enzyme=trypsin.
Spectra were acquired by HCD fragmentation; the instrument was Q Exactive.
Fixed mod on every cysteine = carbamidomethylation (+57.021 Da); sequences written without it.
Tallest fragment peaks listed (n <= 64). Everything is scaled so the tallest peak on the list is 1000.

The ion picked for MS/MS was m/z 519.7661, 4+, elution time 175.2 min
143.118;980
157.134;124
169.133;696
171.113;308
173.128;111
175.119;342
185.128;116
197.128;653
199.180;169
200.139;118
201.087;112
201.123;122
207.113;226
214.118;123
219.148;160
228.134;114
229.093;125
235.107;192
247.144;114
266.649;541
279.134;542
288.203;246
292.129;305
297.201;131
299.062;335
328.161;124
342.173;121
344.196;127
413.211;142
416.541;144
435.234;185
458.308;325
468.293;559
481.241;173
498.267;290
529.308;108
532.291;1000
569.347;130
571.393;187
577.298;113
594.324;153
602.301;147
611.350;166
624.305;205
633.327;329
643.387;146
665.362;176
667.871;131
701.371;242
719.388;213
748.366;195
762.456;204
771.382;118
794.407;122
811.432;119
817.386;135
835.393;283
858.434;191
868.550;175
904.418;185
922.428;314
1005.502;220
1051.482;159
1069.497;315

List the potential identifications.
GIVNNLAEPVFSSDTPM(ox)IR
Match confidence: 0.99

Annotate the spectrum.
| m/z | ion |
|---|---|
| 143.118 | a2 |
| 157.134 | int. LA-CO |
| 169.133 | int. PV-CO |
| 171.113 | b2 |
| 175.119 | y1 |
| 185.128 | int. LA |
| 197.128 | int. PV |
| 200.139 | int. NL-CO |
| 201.087 | int. AE |
| 207.113 | int. FS-CO |
| 214.118 | int. VN |
| 219.148 | int. VF-CO |
| 228.134 | int. NL |
| 229.093 | int. NN |
| 235.107 | int. FS |
| 247.144 | int. VF |
| 266.649 | y4++ |
| 288.203 | y2 |
| 328.161 | int. VNN |
| 344.196 | int. PVF |
| 413.211 | int. NNLA |
| 435.234 | y3 |
| 468.293 | y4-CH4SO |
| 481.241 | b5-NH3 |
| 498.267 | b5 |
| 532.291 | y4 |
| 594.324 | b6-NH3 |
| 611.350 | b6 |
| 624.305 | y11-H2O++ |
| 665.362 | b7-NH3 |
| 748.366 | y6 |
| 794.407 | b8-NH3 |
| 811.432 | b8 |
| 817.386 | y7-H2O |
| 835.393 | y7 |
| 858.434 | y8-CH4SO |
| 904.418 | y8-H2O |
| 922.428 | y8 |
| 1005.502 | y9-CH4SO |
| 1051.482 | y9-H2O |
| 1069.497 | y9 |

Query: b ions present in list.
b2, b5, b6 and b8.

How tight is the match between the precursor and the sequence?
The calculated value is m/z 519.7662, and the resulting error is -0.2 ppm.

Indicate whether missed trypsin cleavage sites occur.
No site was missed.